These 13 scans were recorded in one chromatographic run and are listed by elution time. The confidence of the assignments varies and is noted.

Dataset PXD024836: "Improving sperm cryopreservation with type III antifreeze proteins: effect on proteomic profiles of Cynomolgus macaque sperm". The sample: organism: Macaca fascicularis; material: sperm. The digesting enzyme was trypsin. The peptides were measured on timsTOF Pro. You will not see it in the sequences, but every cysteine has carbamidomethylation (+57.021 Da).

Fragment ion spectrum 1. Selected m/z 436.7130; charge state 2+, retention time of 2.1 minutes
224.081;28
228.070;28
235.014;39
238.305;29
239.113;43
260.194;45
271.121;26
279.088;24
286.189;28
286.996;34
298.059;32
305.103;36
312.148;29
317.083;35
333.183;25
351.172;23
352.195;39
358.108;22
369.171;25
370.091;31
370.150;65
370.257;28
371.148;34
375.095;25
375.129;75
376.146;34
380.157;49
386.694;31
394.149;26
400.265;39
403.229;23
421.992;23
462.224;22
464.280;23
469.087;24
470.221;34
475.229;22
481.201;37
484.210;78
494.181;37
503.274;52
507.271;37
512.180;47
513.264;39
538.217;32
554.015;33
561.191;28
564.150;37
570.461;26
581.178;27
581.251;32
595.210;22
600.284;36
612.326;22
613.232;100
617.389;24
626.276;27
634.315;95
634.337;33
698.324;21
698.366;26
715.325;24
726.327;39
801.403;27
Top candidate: THMQDLK [very low]
Observed mass: 871.411 Da
Peaks accounted for: 613.232 -> b(5), 634.315 -> y(5), 370.150 -> b(3), 503.274 -> y(4), 260.194 -> y(2), 239.113 -> b(2)

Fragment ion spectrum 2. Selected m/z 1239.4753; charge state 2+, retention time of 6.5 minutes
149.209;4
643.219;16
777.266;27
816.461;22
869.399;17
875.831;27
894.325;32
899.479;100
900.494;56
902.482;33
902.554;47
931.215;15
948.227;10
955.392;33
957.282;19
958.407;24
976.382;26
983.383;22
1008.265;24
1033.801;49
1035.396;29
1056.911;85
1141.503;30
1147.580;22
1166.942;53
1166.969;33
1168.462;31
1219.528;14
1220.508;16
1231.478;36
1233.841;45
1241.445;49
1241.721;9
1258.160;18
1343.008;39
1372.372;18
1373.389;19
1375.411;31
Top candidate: none found
Observed mass: 2476.936 Da

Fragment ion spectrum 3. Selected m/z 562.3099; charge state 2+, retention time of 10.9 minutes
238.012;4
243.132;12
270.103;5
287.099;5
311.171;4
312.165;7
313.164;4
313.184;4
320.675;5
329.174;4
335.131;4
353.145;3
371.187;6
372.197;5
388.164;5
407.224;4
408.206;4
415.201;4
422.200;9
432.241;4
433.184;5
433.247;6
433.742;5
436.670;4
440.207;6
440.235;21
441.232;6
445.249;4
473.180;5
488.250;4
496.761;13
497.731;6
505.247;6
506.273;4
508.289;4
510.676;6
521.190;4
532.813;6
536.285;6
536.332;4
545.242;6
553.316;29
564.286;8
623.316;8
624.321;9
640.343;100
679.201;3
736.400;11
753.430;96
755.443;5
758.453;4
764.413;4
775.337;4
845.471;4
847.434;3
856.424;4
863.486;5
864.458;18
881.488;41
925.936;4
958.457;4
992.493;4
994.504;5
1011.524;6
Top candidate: LEQLSLQHR [fairly high]
Elemental formula: C48H82N16O15
Monoisotopic mass: 1122.6146 Da
Error: -8.3 ppm
Cleavages seen: 5 of 8
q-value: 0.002
Observed mass: 1122.605 Da
Peaks accounted for: 640.343 -> y(5), 753.430 -> y(6), 881.488 -> y(7), 553.316 -> y(4), 440.235 -> y(3), 864.458 -> y(7)-NH3, 496.761 -> y(8)-H2O++, 243.132 -> b(2), 736.400 -> y(6)-NH3, 623.316 -> y(5)-NH3, 312.165 -> y(5)-NH3++, 371.187 -> b(3), 536.285 -> y(4)-NH3, 863.486 -> y(7)-H2O, 320.675 -> y(5)++, 432.241 -> y(7)-H2O++

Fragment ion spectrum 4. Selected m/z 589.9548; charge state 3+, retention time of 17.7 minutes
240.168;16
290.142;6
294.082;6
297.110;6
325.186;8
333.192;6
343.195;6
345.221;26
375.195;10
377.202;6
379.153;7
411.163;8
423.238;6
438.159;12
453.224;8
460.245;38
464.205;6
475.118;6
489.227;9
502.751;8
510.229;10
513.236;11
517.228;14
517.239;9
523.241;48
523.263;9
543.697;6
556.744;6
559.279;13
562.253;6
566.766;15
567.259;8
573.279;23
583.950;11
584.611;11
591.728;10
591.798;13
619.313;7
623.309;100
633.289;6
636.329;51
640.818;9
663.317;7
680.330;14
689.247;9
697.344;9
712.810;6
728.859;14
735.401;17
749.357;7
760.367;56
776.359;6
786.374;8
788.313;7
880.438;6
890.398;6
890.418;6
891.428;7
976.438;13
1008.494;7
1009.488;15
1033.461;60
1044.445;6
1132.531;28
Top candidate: no peptide assigned
Observed mass: 1766.843 Da

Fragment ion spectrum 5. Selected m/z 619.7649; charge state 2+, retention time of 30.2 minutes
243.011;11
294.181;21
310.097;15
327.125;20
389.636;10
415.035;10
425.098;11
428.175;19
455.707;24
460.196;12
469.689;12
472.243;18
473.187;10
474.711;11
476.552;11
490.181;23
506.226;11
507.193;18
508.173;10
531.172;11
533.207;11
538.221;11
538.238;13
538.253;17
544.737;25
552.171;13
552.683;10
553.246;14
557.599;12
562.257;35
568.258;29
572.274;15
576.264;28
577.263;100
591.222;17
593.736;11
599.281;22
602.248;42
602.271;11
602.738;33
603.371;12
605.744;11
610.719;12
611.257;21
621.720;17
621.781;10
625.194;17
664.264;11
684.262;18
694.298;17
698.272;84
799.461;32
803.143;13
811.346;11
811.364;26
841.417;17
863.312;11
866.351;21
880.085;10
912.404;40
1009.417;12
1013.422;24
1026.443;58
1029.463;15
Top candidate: no reliable match
Observed mass: 1237.515 Da

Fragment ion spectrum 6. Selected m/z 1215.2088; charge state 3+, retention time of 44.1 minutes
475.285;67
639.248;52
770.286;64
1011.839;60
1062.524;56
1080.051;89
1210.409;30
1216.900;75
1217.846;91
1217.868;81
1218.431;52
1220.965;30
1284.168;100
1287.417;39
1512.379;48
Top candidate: no confident match
Observed mass: 3642.605 Da

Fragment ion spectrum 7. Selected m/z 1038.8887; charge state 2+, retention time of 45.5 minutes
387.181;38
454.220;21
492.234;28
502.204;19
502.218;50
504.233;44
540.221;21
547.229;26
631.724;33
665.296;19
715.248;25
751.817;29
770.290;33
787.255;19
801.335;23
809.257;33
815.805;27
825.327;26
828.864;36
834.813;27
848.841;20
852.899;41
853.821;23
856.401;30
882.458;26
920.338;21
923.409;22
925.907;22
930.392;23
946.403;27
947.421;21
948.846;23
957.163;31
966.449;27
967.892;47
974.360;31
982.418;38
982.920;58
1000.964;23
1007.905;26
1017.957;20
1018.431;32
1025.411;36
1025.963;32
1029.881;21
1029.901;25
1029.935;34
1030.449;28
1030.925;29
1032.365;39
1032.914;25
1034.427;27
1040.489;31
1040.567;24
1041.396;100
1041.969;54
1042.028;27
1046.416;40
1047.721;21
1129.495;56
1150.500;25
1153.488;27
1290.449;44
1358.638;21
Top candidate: EEKDPGMGAMGGM[Oxidation]GGGMGGGMF [medium] or EEKDPGMGAM[Oxidation]GGMGGGMGGGMF [very low] or EEKDPGMGAMGGMGGGM[Oxidation]GGGMF [very low]
Same sequence; the site is what is uncertain.
Observed mass: 2075.763 Da
Peaks accounted for under the best match: 502.218 -> b(4), 1290.449 -> y(15), 1046.416 -> b(10), 387.181 -> b(3), 770.290 -> y(9), 1018.431 -> a(10), 974.360 -> y(11), 1029.901 -> precursor-H2O++, 853.821 -> b(19)-NH3++

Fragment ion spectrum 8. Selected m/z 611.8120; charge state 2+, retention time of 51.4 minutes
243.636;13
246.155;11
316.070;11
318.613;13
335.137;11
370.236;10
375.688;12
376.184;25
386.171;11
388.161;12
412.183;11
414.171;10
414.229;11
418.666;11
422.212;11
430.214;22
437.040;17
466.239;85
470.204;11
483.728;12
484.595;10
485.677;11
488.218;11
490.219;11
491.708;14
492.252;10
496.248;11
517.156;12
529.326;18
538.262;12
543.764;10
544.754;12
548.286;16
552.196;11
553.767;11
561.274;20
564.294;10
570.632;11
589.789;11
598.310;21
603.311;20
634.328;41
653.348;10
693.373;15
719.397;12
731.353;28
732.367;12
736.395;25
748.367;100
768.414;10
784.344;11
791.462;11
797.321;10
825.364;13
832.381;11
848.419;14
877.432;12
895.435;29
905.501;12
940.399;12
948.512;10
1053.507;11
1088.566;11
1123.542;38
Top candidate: none found
Observed mass: 1221.609 Da

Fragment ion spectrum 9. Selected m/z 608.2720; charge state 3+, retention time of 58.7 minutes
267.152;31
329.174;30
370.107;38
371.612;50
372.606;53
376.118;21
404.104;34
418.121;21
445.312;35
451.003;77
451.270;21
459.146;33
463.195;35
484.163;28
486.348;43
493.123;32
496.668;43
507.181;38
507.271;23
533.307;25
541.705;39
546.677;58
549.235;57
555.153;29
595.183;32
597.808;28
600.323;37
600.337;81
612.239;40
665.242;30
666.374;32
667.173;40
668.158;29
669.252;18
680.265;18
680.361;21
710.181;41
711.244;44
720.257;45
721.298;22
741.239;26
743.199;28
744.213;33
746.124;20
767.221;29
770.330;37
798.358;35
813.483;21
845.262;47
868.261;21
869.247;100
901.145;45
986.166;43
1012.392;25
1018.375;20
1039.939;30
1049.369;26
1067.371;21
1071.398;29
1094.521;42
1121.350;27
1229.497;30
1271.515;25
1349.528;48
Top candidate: none found
Observed mass: 1821.794 Da

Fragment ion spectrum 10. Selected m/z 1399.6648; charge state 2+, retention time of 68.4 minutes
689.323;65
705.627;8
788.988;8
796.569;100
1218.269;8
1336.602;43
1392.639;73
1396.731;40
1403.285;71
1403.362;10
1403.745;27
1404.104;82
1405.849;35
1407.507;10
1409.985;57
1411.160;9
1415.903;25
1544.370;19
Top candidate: no peptide assigned
Observed mass: 2797.315 Da

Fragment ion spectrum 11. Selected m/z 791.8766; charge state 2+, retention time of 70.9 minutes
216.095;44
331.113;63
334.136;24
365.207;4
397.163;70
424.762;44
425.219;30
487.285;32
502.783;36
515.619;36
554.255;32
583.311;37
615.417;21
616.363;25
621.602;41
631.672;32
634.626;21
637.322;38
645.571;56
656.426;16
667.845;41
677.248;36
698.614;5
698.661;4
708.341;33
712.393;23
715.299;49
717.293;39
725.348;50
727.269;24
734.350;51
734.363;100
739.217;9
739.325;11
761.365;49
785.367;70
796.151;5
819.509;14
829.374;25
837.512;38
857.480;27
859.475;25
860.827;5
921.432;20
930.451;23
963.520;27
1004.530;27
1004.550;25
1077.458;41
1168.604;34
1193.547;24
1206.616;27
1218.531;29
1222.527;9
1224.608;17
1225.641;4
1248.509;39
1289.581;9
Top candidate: no reliable match
Observed mass: 1581.739 Da

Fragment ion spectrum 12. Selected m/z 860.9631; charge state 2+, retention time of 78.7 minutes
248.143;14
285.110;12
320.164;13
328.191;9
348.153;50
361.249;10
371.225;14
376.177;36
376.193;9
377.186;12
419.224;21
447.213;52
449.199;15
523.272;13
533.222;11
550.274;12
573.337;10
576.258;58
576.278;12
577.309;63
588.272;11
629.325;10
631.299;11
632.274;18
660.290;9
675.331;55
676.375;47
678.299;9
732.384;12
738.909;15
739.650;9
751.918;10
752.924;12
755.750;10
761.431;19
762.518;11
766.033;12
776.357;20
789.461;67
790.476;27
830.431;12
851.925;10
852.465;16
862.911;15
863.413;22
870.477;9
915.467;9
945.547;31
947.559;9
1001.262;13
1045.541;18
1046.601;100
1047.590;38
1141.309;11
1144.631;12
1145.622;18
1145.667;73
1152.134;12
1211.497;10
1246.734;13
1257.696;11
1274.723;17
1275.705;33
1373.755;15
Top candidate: no reliable match
Observed mass: 1719.912 Da

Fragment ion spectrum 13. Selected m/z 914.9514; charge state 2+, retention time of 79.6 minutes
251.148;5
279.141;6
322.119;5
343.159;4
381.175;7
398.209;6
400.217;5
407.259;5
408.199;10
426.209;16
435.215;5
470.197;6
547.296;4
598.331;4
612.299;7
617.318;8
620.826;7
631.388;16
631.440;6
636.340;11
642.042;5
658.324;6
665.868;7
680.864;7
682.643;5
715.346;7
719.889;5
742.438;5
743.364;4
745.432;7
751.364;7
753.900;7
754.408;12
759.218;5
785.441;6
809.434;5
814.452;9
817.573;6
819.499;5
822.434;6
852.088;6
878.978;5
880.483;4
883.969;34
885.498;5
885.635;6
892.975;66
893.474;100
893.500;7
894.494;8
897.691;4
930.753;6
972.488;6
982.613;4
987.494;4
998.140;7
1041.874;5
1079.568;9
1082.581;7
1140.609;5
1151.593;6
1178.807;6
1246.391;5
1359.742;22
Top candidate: none found
Observed mass: 1827.888 Da